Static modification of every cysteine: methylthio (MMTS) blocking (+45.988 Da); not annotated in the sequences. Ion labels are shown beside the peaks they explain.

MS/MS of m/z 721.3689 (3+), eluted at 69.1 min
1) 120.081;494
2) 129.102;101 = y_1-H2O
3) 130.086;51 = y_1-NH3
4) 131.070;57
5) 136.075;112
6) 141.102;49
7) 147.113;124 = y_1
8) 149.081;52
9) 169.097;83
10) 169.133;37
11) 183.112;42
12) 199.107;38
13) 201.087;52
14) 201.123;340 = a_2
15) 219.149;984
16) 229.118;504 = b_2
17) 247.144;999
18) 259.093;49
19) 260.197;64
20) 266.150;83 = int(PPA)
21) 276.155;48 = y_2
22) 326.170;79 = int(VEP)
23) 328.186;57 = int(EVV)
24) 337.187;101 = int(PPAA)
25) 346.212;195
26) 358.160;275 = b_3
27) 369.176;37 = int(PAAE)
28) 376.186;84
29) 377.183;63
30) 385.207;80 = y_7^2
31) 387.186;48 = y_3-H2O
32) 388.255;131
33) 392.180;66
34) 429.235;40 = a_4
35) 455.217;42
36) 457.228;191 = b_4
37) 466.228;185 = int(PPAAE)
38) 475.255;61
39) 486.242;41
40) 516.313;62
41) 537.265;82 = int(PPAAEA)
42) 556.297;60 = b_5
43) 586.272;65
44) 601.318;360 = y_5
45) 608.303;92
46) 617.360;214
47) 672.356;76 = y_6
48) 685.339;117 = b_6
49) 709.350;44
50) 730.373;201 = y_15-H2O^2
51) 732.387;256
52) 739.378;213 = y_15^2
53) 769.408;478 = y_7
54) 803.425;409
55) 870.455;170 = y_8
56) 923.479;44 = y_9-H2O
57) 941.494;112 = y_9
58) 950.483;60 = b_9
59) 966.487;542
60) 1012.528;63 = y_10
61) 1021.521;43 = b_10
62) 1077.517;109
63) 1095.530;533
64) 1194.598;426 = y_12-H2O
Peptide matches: {"VEEVVEPPAAEAATPAPVEEK": 0.99}
Modifications: none | Elemental formula: C95H152N22O35 | Error: +2.7 ppm | Matched intensity: 44% | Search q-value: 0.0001 | Protein's organism: Marchantia polymorpha
Likely co-fragmented peptide: VFVEYADTQGAIK, charge 2, m/z 720.87; its peaks: 247.144 b_2 | 260.197 y_2 | 346.212 b_3 | 388.255 y_4 | 475.255 b_4 | 516.313 y_5 | 617.360 y_6 | 709.350 b_6 | 732.387 y_7 | 803.425 y_8 | 966.487 y_9 | 1095.530 y_10

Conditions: The sample under study is from Marchantia polymorpha. Enzymatic digestion was performed using trypsin. Spectra were recorded on Orbitrap Exploris 480 using HCD fragmentation.